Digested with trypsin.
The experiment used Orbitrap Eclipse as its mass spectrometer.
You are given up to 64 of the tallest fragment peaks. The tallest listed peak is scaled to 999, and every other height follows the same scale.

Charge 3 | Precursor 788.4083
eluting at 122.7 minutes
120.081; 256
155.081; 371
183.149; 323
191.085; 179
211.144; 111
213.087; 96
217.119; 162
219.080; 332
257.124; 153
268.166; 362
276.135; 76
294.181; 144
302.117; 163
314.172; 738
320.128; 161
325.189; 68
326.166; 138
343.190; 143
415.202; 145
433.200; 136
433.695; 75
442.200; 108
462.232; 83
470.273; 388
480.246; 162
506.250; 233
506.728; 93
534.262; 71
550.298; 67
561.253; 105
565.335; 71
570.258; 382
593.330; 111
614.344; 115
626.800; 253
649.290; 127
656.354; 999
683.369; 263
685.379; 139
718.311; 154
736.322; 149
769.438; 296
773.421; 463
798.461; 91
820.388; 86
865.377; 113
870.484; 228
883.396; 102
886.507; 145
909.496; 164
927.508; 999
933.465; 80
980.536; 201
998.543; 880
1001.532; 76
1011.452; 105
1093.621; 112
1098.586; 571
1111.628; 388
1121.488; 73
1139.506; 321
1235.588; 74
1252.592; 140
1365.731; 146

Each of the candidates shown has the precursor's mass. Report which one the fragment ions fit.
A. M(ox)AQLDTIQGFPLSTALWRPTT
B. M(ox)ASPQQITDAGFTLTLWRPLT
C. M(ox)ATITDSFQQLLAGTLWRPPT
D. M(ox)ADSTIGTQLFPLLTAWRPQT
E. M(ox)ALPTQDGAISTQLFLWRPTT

C; M(ox)ATITDSFQQLLAGTLWRPPT.

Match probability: 0.99
Annotated peaks:
- 120.081: Imm-F
- 155.081: b(2)-CH4SO+
- 191.085: a(2)+
- 217.119: y(2)+
- 219.080: b(2)+
- 257.124: internal QQ
- 276.135: internal FQ
- 302.117: b(3)-H2O+
- 314.172: y(3)+
- 320.128: b(3)+
- 343.190: internal WR
- 415.202: b(4)-H2O+
- 470.273: y(4)+
- 534.262: b(5)+
- 649.290: b(6)+
- 656.354: y(5)+
- 718.311: b(7)-H2O+
- 736.322: b(7)+
- 769.438: y(6)+
- 865.377: b(8)-H2O+
- 870.484: y(7)+
- 883.396: b(8)+
- 909.496: y(8)-H2O+
- 927.508: y(8)+
- 980.536: y(9)-H2O+
- 998.543: y(9)+
- 1011.452: b(9)+
- 1093.621: y(10)-H2O+
- 1111.628: y(10)+
- 1121.488: b(10)-H2O+
- 1139.506: b(10)+
- 1252.592: b(11)+